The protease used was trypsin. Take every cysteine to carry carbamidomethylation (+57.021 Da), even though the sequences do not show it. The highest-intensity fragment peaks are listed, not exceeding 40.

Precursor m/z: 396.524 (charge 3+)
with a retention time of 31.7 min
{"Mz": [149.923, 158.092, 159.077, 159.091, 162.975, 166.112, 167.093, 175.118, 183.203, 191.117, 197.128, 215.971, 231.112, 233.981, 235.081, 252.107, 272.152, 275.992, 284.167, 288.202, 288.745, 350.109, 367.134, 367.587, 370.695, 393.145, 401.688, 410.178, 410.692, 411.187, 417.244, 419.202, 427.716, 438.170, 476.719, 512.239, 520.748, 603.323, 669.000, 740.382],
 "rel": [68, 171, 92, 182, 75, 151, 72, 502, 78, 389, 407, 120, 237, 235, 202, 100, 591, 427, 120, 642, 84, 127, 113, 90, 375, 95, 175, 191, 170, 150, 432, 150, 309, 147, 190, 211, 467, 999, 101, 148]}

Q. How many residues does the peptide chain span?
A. Its length is 9 residues.

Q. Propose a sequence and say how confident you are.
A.
- FADNHWELR (prob. 99%)

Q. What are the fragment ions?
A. 603.32 = y4+ | 288.20 = y2+ | 175.12 = y1+ | 520.75 = y8++ | 417.24 = y3+ | 191.12 = a2+ | 370.70 = y5++ | 427.72 = y6++ | 512.24 = y8-NH3++ | 476.72 = y7-NH3++ | 159.09 = W immonium | 158.09 = y1-NH3+ | 419.20 = y6-NH3++ | 740.38 = y5+ | 438.17 = internal ADNH | 367.13 = internal DNH | 252.11 = internal NH

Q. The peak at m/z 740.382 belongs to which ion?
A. It is y5+ at m/z 740.382: the last 5 residues (HWELR), charge 1+.

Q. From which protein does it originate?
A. Transcription initiation factor TFIID subunit 6 (TAF6, Q9MAU3), residues 274 to 282; it is shared, with other genes numbering 4.

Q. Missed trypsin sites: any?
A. There are none.

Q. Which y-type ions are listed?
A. y1, y2, y3, y4, y5, y6 and y8.